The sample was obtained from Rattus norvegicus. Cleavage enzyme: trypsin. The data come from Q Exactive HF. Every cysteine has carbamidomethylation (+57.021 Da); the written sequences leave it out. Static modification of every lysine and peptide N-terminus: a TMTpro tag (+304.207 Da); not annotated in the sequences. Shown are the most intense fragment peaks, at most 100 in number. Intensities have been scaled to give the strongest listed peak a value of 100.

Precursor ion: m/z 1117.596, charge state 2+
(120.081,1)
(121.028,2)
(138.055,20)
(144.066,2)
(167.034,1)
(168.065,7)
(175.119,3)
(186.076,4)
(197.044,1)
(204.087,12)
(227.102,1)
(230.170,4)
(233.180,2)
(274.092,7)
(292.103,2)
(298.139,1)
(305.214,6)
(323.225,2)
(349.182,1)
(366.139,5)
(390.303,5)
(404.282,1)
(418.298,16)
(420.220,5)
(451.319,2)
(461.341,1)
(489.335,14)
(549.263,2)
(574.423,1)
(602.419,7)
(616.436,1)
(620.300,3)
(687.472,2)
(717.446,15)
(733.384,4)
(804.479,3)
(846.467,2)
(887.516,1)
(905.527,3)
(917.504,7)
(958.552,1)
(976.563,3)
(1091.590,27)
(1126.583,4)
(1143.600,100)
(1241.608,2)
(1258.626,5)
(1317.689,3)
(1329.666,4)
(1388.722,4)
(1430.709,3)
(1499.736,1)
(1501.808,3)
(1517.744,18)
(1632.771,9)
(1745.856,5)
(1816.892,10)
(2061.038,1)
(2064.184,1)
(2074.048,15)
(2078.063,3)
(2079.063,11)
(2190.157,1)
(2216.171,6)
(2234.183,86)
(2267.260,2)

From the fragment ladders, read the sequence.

With m/z 1117.596 and charge 2+, the precursor has a neutral mass of 2233.177 Da.

In the y series, reading runs from the C-terminus and begins at water plus a proton (19.018):
y1 175.119: +156.101 = R
y3 349.182: +174.063 = possibly S + S
y4 420.220: +71.038 = A
y5 549.263: +129.043 = E
y6 620.300: +71.037 = A
y7 733.384: +113.084 = L/I
y8 846.467: +113.083 = L/I
y9 917.504: +71.037 = A
y11 1143.600: +226.096 = a gap consistent with E + P
y12 1258.626: +115.026 = D
y13 1329.666: +71.040 = A
y14 1430.709: +101.043 = T
y15 1517.744: +87.035 = S
y16 1632.771: +115.027 = D
y17 1745.856: +113.085 = L/I
y18 1816.892: +71.036 = A
Difference between MH+ and the last y ion: 417.29 = L/I with the terminal +304.21

The b ions, taken from the N-terminus, build up from a proton (1.007):
b1 418.298: +417.291 = L/I with the terminal +304.21
b2 489.335: +71.037 = A
b3 602.419: +113.084 = L/I
b4 717.446: +115.027 = D
b5 804.479: +87.033 = S
b6 905.527: +101.048 = T
b7 976.563: +71.036 = A
b8 1091.590: +115.027 = D
b10 1317.689: +226.099 = a gap consistent with E + P
b11 1388.722: +71.033 = A
b12 1501.808: +113.086 = L/I

Reading, N- to C-terminus: LALDSTAD[226.099 Da]ALLAEA[174.063 Da]R (unresolved stretches are given as masses). L = Leu or Ile.

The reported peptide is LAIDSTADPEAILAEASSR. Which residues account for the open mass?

The gap of 226.099 is PE, calculated 226.095.
The gap of 174.063 is SS, calculated 174.064.
The whole peptide comes to 2233.176 Da, against 2233.177 measured.

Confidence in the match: 99%
Peaks accounted for: 175.12 y1, 227.10 int(PE), 298.14 int(PEA), 305.21 intact tag, 349.18 y3, 390.30 a1, 418.30 b1, 420.22 y4, 461.34 a2, 489.34 b2, 549.26 y5, 574.42 a3, 602.42 b3, 620.30 y6, 717.45 b4, 733.38 y7, 804.48 b5, 846.47 y8, 887.52 b6-H2O, 905.53 b6, 917.50 y9, 958.55 b7-H2O, 976.56 b7, 1091.59 b8, 1126.58 y11-NH3, 1143.60 y11, 1241.61 y12-NH3, 1258.63 y12, 1317.69 b10, 1329.67 y13, 1388.72 b11, 1430.71 y14, 1499.74 y15-H2O, 1501.81 b12, 1517.74 y15, 1632.77 y16, 1745.86 y17, 1816.89 y18, 2234.18 precursor